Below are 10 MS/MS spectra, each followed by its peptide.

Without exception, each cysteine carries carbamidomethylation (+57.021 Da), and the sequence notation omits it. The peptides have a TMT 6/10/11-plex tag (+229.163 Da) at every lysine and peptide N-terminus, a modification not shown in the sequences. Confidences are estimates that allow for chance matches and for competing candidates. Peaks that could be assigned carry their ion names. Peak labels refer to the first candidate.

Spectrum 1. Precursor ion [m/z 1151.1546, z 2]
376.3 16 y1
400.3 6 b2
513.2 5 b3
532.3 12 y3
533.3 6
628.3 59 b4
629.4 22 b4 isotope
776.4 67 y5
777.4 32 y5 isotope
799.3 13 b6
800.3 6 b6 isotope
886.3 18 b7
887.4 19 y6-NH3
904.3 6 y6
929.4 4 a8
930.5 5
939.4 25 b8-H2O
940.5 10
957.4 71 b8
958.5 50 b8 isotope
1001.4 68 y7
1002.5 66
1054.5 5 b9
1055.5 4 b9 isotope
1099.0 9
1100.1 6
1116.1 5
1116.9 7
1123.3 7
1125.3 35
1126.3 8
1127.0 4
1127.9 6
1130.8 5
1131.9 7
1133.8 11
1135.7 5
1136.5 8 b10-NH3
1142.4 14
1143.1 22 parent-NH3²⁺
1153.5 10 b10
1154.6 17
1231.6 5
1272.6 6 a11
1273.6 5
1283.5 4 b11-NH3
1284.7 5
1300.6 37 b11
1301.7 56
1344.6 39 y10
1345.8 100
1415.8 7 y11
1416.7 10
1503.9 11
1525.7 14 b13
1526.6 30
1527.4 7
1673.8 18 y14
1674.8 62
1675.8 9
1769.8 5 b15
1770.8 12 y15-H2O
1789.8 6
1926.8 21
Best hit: GILDGNSAPVFPQPFGVK
Estimated probability: 99%
Could also be: n/a

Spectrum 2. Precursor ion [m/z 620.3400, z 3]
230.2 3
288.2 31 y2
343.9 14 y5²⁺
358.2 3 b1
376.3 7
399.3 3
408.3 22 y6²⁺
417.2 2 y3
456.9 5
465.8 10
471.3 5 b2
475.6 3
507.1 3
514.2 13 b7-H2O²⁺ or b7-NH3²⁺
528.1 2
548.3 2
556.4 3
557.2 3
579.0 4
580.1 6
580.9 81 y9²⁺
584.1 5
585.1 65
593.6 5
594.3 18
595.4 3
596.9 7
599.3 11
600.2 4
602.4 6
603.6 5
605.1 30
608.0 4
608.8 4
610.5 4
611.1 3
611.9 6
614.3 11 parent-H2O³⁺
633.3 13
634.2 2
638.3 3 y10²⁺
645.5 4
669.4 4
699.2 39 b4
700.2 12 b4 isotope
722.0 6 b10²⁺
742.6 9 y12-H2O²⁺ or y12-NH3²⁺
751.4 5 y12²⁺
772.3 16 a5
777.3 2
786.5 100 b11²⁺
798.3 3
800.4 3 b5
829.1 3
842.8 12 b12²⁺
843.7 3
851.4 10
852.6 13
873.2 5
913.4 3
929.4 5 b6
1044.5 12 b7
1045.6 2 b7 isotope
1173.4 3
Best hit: QILDTEDELRELR
Estimated probability: 99%
Could also be: n/a

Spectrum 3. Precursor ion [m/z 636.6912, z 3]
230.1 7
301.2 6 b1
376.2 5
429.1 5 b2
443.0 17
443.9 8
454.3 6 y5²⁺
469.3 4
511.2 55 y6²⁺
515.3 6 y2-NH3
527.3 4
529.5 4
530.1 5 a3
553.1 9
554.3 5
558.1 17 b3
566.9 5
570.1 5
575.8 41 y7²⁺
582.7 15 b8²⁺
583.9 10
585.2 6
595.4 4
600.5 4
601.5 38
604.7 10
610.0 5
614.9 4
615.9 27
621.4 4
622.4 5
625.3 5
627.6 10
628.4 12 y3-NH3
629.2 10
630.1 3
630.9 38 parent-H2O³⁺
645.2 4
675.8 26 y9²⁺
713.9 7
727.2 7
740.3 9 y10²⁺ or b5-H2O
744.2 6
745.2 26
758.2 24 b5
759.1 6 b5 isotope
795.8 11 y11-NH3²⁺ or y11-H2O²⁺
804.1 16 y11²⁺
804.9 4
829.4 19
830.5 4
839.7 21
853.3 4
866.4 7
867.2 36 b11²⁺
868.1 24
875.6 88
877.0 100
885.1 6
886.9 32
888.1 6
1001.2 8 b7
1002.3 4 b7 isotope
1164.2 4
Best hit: AQEAEENYVIKR
Estimated probability: 99%
Could also be: n/a

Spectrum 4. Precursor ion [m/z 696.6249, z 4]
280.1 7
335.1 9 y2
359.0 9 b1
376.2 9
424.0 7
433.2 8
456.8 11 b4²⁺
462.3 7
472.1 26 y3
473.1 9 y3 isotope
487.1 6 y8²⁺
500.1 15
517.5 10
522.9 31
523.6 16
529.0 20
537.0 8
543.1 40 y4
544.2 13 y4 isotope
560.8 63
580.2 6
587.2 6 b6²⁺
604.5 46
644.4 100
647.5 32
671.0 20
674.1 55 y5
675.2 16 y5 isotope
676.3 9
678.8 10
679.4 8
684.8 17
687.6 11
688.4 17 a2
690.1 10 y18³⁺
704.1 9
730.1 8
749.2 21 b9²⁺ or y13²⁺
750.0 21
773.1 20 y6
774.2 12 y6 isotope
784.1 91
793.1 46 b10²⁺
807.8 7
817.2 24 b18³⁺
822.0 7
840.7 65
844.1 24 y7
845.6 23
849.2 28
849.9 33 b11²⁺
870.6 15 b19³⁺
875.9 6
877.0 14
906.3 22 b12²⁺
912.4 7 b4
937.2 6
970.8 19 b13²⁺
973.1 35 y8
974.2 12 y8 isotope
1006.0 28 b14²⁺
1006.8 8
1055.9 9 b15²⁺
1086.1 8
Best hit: EKPVCTNPLSILEAVMAHCR
Estimated probability: 99%
Could also be: n/a

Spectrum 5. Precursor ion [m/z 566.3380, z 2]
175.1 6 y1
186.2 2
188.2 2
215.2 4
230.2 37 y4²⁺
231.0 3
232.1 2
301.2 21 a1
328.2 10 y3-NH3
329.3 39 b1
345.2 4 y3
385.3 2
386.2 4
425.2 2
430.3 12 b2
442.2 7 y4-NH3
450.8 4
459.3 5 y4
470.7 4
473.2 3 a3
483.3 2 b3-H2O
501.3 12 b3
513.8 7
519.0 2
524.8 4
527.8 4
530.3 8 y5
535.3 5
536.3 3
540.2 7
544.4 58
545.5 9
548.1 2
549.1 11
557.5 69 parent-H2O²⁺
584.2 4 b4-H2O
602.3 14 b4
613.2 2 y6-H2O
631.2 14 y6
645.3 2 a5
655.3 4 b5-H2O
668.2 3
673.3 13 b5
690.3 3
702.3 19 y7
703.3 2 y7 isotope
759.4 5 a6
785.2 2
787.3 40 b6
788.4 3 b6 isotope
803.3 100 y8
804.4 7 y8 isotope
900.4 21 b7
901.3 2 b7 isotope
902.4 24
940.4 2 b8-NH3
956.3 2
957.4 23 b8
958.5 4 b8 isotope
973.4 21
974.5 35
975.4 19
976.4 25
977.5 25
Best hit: VTATANLGR
Estimated probability: 99%
Could also be: n/a

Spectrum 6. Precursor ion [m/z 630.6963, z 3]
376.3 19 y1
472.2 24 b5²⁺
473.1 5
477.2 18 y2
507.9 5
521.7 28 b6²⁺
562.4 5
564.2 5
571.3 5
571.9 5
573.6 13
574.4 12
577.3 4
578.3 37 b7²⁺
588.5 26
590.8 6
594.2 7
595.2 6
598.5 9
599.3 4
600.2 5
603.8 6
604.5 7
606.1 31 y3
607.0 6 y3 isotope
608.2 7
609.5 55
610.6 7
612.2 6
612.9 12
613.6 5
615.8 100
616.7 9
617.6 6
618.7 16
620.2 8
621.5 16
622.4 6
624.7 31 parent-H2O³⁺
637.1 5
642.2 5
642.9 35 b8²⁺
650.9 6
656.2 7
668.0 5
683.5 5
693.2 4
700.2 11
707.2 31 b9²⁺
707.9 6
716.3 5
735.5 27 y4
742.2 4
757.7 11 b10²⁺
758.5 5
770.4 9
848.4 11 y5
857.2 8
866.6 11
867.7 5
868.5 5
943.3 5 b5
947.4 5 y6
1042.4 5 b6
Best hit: REWLEVLEETK
Estimated probability: 99%
Could also be: n/a

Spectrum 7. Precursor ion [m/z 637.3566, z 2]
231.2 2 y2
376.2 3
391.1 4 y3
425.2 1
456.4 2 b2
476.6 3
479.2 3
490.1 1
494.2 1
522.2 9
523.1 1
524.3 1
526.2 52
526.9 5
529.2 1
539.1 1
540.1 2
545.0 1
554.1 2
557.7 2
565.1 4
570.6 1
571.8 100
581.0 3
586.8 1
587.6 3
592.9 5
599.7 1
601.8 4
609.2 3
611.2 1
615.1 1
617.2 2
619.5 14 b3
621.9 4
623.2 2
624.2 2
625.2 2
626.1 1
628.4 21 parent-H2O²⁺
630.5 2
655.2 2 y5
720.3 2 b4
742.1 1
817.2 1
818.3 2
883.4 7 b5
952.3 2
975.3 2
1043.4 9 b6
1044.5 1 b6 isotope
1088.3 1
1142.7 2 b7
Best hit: LLYTYCVI
Estimated probability: 99%
Could also be: n/a

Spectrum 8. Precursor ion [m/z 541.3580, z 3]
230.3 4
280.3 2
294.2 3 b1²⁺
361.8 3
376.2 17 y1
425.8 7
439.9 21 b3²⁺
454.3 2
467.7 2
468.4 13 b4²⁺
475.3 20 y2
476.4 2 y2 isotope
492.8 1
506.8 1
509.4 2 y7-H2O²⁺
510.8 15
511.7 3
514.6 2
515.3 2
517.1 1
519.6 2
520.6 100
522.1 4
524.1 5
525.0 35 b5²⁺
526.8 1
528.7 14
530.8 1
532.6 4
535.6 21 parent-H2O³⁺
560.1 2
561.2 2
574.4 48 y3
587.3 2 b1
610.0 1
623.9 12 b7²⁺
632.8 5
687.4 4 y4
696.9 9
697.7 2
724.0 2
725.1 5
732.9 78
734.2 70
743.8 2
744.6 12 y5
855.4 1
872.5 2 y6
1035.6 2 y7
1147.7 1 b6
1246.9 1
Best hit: KYQGLVVK
Estimated probability: 99%
Could also be: n/a

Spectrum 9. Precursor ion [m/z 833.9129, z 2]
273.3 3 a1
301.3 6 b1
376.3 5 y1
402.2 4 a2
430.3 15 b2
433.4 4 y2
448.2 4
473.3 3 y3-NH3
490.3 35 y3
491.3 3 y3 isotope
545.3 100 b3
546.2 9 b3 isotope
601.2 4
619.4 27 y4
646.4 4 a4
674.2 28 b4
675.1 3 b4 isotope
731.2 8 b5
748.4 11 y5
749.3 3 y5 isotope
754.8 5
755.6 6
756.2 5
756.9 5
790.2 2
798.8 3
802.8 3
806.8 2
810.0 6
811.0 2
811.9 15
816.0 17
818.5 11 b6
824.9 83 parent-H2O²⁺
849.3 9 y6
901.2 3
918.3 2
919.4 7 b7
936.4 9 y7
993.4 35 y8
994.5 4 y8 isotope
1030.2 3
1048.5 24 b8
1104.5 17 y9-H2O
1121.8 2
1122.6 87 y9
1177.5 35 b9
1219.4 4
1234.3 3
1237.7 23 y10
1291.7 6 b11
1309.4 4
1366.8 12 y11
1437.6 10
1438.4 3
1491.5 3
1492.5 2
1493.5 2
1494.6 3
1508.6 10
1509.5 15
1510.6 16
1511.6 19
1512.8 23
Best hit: AEDEGSTEEGGK
Estimated probability: 99%
Could also be: n/a

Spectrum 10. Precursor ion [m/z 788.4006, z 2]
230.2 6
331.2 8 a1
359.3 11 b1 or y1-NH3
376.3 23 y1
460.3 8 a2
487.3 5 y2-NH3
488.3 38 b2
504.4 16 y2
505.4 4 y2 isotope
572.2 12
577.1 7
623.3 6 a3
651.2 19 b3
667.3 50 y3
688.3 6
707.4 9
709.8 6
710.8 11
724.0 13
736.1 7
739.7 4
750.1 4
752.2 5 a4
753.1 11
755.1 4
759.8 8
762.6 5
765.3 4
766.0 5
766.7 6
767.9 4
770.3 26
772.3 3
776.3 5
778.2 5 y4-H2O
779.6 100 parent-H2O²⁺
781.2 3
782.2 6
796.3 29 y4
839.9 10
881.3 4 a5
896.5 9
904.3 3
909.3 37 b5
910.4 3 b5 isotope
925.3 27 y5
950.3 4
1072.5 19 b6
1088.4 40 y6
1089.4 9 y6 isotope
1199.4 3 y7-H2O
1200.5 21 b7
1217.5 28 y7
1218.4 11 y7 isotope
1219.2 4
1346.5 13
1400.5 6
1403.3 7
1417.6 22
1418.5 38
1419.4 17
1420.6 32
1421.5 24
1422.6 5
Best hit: EEYEEYQK
Estimated probability: 99%
Could also be: n/a

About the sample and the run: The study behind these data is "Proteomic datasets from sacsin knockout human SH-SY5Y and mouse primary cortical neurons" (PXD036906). Organism(s): Mus musculus. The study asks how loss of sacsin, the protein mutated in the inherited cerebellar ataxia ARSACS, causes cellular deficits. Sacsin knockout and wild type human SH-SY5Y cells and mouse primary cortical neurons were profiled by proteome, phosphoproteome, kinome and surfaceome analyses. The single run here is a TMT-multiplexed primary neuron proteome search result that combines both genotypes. The enzyme used for digestion was trypsin. Fragmentation mode: CID. Fragment tolerance: 0.5 m/z.